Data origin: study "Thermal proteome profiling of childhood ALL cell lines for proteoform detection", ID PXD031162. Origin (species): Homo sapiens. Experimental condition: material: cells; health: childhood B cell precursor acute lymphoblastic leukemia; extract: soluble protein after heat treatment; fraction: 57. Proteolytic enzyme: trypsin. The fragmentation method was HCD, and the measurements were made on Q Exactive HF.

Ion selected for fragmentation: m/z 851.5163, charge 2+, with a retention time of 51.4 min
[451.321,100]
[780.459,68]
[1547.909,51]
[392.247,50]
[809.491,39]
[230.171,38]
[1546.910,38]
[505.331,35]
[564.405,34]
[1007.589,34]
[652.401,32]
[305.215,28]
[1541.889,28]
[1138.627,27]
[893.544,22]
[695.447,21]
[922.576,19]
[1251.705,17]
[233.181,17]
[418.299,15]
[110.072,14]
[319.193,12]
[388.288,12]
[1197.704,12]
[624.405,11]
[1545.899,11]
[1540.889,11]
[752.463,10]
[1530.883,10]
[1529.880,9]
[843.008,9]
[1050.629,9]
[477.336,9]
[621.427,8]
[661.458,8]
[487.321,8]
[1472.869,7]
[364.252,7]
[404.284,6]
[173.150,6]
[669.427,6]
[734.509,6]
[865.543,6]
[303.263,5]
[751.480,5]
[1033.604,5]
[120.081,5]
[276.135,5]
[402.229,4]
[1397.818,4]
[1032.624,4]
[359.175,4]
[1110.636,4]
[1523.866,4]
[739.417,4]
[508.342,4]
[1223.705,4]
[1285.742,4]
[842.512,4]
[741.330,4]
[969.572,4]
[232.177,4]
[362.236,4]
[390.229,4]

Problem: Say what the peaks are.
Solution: 451.321 (y1 +K[+304.2071]) | 564.405 (y2 +I) | 695.447 (y3 +M) | 809.491 (y4 +N) | 922.576 (y5 +I) | 1050.629 (y6 +Q) | 1197.704 (y7 +F) | 392.247 (b1 +[+304.2071]-S) | 505.331 (b2 +I) | 652.401 (b3 +F) | 780.459 (b4 +Q) | 893.544 (b5 +I) | 1007.589 (b6 +N) | 1138.627 (b7 +M) | 1251.705 (b8 +I) | 1033.604 (y6-NH3) | 487.321 (b2-H2O) | 364.252 (a1) | 477.336 (a2) | 624.405 (a3) | 752.463 (a4) | 865.543 (a5) | 1110.636 (a7) | 842.512 (p-H2O^2+) | 843.008 (p-NH3^2+) | 276.135 (int(FQ)) | 359.175 (int(INM)) | 120.081 (F immonium) | 305.215 (whole tag)

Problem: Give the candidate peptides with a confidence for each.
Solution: [+304.2071]-SIFQINMIK[+304.2071] (99%)

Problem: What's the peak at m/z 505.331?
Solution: It is b2 at m/z 505.331: the first 2 residues (SI), charge 1+.

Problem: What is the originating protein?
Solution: Inosine-5'-monophosphate dehydrogenase 2 (IMPDH2, P12268), residues 280 to 288.

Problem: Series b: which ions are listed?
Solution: b1, b2, b3, b4, b5, b6, b7 and b8.